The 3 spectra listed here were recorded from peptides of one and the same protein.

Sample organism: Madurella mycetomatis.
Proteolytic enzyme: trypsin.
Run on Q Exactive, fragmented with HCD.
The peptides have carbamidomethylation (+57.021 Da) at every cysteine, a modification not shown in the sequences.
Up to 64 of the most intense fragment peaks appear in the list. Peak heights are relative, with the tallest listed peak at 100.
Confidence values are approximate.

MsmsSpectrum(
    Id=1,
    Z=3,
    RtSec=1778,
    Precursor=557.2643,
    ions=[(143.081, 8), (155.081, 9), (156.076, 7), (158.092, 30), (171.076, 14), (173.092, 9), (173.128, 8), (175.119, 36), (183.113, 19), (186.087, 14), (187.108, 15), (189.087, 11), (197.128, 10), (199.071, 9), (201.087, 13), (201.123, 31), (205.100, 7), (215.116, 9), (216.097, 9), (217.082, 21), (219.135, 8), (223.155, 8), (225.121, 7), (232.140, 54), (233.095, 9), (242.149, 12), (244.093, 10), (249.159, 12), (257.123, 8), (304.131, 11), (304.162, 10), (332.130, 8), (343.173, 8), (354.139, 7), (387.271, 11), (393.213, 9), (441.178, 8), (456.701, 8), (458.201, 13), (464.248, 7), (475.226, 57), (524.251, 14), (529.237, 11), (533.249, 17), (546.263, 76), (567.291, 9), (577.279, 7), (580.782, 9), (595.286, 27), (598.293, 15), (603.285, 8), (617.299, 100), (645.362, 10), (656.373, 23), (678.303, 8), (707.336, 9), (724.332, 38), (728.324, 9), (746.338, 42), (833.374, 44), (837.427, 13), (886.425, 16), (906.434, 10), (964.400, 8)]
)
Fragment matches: 175.12 [y1 +R], 232.14 [y2 +G], 475.23 [y4 +NE], 546.26 [y5 +A], 617.30 [y6 +A], 746.34 [y7 +E], 833.37 [y8 +S], 393.21 [b3 +KYT], 524.25 [b4 +M], 595.29 [b5 +A], 724.33 [b6 +E], 598.29 [b11++], 158.09 [y1-NH3], 215.12 [y2-NH3], 343.17 [y3-H2O], 458.20 [y4-NH3], 529.24 [y5-NH3], 728.32 [y7-H2O], 577.28 [b5-H2O], 906.43 [b8-H2O], 567.29 [a5], 143.08 [int. AA], 173.09 [int. AE-CO], 173.13 [int. LS-CO], 183.11 [int. LS-H2O], 186.09 [int. AN], 189.09 [int. SE-CO], 199.07 [int. SE-H2O], 201.09 [int. AE], 201.12 [int. LS], 205.10 [int. TM-CO], 216.10 [int. NE-CO], 217.08 [int. SE], 233.10 [int. TM], 244.09 [int. NE], 257.12 [int. AAN], 304.13 [int. TMA]
Candidate: KYTMAELSEAANEGR (prob. 99%)

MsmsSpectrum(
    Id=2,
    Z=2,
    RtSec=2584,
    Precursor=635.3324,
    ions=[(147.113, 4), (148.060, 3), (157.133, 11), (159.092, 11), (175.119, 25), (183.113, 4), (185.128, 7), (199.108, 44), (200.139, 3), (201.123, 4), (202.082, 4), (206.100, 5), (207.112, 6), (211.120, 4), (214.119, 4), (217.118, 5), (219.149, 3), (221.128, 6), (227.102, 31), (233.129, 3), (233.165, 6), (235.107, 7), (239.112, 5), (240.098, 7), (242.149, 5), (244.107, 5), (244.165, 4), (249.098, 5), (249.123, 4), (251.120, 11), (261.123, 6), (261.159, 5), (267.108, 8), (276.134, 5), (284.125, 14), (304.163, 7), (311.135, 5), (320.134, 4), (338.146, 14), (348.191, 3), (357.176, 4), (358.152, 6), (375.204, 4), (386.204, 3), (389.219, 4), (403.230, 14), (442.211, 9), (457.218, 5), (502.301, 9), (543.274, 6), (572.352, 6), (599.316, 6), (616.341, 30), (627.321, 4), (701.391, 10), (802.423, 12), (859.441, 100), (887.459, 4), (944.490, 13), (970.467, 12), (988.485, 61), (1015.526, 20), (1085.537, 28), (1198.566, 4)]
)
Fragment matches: 175.12 [y1 +R], 304.16 [y2 +E], 403.23 [y3 +V], 502.30 [y4 +V], 616.34 [y5 +N], 802.42 [y6 +W], 859.44 [y7 +G], 988.49 [y8 +E], 1085.54 [y9 +P], 543.27 [y9++], 185.13 [b2 +LA], 386.20 [y3-NH3], 599.32 [y5-NH3], 970.47 [y8-H2O], 157.13 [a2], 199.11 [int. PE-CO], 214.12 [int. NV], 227.10 [int. PE], 244.11 [int. GW], 284.13 [int. PEG], 358.15 [int. GWN], 457.22 [int. GWNV], 159.09 [imm. W]
Candidate: LAPEGWNVVER (prob. 99%)

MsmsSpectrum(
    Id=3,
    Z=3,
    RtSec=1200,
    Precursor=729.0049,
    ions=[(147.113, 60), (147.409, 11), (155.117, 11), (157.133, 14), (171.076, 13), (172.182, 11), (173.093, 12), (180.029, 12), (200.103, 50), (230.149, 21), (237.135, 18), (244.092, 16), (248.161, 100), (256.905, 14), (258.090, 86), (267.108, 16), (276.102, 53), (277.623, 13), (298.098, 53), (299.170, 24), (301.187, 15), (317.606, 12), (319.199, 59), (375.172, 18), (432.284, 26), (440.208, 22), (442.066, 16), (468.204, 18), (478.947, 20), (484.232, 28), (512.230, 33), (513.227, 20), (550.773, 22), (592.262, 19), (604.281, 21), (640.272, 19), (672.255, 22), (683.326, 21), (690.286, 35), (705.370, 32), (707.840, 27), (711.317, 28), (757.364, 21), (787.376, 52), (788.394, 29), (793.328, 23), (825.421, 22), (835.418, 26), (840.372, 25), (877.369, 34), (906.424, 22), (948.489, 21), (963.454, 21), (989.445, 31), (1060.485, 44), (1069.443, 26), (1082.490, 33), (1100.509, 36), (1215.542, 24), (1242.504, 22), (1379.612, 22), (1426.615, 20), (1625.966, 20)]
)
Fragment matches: 147.11 [y1 +K], 248.16 [y2 +T], 319.20 [y3 +A], 432.28 [y4 +I], 705.37 [y7 +SGE], 963.45 [y9 +EE], 1100.51 [y10 +H], 550.77 [y10++], 1215.54 [y11 +D], 757.36 [y14++ +GLK], 276.10 [b3 +GSM], 375.17 [b4 +V], 512.23 [b5 +H], 672.26 [b6 +C], 877.37 [b16++], 230.15 [y2-H2O], 301.19 [y3-H2O], 1082.49 [y10-H2O], 258.09 [b3-H2O], 484.23 [a5], 173.09 [int. AT], 237.14 [int. VH], 267.11 [int. HE], 298.10 [int. HC], 468.20 [int. HCGL]
Candidate: GSMVHCGLKDHEESGEIATK (prob. 99%)

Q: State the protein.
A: Branched-chain-amino-acid aminotransferase (MMYC01_205524, A0A175W2R0).

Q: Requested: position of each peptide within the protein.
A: LAPEGWNVVER (324-334), KYTMAELSEAANEGR (335-349), GSMVHCGLKDHEESGEIATK (372-391).

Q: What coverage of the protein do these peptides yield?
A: Coverage: 46 of 412 residues, 11%.